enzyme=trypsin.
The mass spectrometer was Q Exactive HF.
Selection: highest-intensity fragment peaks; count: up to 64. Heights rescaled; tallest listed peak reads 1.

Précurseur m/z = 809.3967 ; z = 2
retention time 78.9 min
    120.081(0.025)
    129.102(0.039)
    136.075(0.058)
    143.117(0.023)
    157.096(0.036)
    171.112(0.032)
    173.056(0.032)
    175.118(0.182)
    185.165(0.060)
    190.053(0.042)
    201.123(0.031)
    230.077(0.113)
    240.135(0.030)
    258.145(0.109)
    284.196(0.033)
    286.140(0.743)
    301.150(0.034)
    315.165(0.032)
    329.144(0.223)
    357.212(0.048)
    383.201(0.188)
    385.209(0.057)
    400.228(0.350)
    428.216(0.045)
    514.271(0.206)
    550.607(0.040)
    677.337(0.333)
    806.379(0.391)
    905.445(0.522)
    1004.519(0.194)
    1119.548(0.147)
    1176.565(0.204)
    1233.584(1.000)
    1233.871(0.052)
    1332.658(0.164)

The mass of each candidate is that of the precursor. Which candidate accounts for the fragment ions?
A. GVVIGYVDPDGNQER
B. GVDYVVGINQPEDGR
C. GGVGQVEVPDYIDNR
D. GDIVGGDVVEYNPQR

Choice D, GDIVGGDVVEYNPQR. The counts of b and y ions that match are 2 for A, 2 for B, 1 for C and 14 for D.

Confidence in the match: 99%
Fragment matches: 129.10: int. VG-CO, 136.08: Imm-Y, 157.10: int. VG, 173.06: b2+, 175.12: y1+, 230.08: int. GGD, 258.15: a3+, 286.14: b3+, 329.14: int. VGGD, 357.21: a4+, 383.20: y3-NH3+, 385.21: b4+, 400.23: y3+, 514.27: y4+, 677.34: y5+, 806.38: y6+, 905.45: y7+, 1004.52: y8+, 1119.55: y9+, 1176.57: y10+, 1233.58: y11+, 1332.66: y12+